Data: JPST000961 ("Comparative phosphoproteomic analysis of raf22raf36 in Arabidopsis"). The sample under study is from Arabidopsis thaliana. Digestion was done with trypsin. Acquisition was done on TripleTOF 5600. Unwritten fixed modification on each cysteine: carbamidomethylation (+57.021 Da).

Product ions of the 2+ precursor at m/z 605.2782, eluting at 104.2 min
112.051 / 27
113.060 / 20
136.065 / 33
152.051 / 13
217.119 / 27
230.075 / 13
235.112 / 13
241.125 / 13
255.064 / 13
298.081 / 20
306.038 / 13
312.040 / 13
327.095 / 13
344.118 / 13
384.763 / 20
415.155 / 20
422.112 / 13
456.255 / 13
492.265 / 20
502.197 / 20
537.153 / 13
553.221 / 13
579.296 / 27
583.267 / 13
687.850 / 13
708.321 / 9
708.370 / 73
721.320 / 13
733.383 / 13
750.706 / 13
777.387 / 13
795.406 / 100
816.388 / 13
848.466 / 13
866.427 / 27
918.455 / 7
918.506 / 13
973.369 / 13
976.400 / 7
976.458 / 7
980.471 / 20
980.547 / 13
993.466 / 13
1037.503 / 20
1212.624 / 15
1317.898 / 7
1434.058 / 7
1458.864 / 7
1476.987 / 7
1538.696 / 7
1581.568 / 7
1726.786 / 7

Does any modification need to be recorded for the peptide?
Negative.

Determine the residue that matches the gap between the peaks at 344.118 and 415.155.
A difference of 71.037 is observed; it matches alanine (A), residue mass 71.037.

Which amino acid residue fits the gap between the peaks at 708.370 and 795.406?
The difference is 87.036, which corresponds to serine (S), residue mass 87.032.

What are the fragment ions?
217.119 y2, 230.075 b2, 327.095 b3-NH3, 344.118 b3, 415.155 b4, 456.255 y4-H2O, 502.197 b5, 708.370 y6, 777.387 y7-H2O, 795.406 y7, 866.427 y8, 976.400 b9-NH3, 980.471 y9

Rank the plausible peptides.
DNNASSFTRPT, secure, 99%

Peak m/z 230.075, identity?
Ion: b2. m/z: 230.075. Corresponds to the first 2 residues (DN), charge 1+.

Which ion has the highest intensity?
m/z 795.406 is labelled y7, which refers to the last 7 residues (SSFTRPT), charge 1+.